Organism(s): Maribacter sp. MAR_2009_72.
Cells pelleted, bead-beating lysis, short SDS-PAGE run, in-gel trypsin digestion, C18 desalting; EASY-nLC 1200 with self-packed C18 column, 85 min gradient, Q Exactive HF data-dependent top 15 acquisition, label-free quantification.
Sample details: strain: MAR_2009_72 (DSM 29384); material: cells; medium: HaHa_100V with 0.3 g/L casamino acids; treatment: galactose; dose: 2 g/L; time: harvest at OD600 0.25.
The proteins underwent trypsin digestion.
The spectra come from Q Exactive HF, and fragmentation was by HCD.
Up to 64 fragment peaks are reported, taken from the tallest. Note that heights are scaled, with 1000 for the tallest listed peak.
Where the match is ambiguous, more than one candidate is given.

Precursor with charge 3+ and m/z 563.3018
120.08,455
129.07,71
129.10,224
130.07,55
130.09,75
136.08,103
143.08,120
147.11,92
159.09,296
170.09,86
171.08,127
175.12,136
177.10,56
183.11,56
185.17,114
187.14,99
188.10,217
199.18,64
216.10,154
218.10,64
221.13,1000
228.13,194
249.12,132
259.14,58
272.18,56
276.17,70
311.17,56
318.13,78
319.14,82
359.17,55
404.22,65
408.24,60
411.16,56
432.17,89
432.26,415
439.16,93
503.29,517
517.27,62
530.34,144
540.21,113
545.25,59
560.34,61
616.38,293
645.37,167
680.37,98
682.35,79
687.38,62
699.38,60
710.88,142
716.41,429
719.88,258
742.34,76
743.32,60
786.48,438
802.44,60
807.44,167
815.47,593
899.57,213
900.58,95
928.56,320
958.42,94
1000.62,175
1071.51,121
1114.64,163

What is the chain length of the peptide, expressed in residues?
Residue count: 14.

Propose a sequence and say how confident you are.
NTLNMWIVADNLRK
Match confidence: 0.99

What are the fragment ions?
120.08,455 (?)
129.07,71 (?)
129.10,224 (y1-H2O)
130.07,55 (?)
130.09,75 (y1-NH3)
136.08,103 (?)
143.08,120 (?)
147.11,92 (y1)
159.09,296 (immonium W)
170.09,86 (?)
171.08,127 (?)
175.12,136 (?)
177.10,56 (?)
183.11,56 (?)
185.17,114 (?)
187.14,99 (?)
188.10,217 (a2)
199.18,64 (?)
216.10,154 (b2)
218.10,64 (?)
221.13,1000 (?)
228.13,194 (?)
249.12,132 (?)
259.14,58 (?)
272.18,56 (?)
276.17,70 (?)
311.17,56 (b3-H2O)
318.13,78 (?)
319.14,82 (?)
359.17,55 (internal-LNM)
404.22,65 (?)
408.24,60 (y7^2)
411.16,56 (?)
432.17,89 (internal-NMW)
432.26,415 (?)
439.16,93 (?)
503.29,517 (?)
517.27,62 (?)
530.34,144 (y4)
540.21,113 (?)
545.25,59 (internal-LNMW)
560.34,61 (?)
616.38,293 (?)
645.37,167 (y5)
680.37,98 (y11^2)
682.35,79 (?)
687.38,62 (?)
699.38,60 (y6-NH3)
710.88,142 (?)
716.41,429 (y6)
719.88,258 (?)
742.34,76 (b6-H2O)
743.32,60 (b6-NH3)
786.48,438 (?)
802.44,60 (?)
807.44,167 (?)
815.47,593 (y7)
899.57,213 (?)
900.58,95 (?)
928.56,320 (y8)
958.42,94 (?)
1000.62,175 (?)
1071.51,121 (?)
1114.64,163 (y9)
Probable co-eluting peptide: TFGEDHTIGLLAGVTR (3+, m/z 562.97): y1 175.12, b2 249.12, y2 276.17, y4 432.26, y5 503.29, y6 616.38, y8 786.48, y9 899.57, y10 1000.62, b10 1071.51